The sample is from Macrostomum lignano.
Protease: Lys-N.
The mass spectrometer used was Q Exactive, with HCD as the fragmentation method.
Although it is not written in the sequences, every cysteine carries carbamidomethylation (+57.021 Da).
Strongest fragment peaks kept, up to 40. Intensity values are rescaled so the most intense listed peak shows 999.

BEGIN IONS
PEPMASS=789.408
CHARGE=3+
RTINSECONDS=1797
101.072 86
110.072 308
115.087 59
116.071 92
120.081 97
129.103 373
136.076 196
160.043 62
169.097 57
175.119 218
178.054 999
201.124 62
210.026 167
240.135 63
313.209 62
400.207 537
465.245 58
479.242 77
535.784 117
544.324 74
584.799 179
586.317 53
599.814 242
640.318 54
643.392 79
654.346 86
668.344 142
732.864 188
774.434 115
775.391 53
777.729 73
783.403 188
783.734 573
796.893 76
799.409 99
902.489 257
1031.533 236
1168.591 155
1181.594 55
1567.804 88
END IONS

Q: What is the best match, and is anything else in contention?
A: RREIEDSALQHEQMVQQLR, near certain, 99%

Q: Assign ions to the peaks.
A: 175.119 -> y1; 544.324 -> y4; 643.392 -> y5; 774.434 -> y6; 902.489 -> y7; 1031.533 -> y8; 1168.591 -> y9; 584.799 -> y9^2+; 1567.804 -> y13; 313.209 -> b2; 799.409 -> b6; 400.207 -> b6^2+; 479.242 -> b8^2+; 535.784 -> b9^2+; 599.814 -> b10^2+; 668.344 -> b11^2+; 732.864 -> b12^2+; 796.893 -> b13^2+; 640.318 -> y10-NH3^2+; 1181.594 -> b10-NH3; 783.403 -> prec-H2O^3+; 783.734 -> prec-NH3^3+; 101.072 -> immonium Q; 110.072 -> immonium H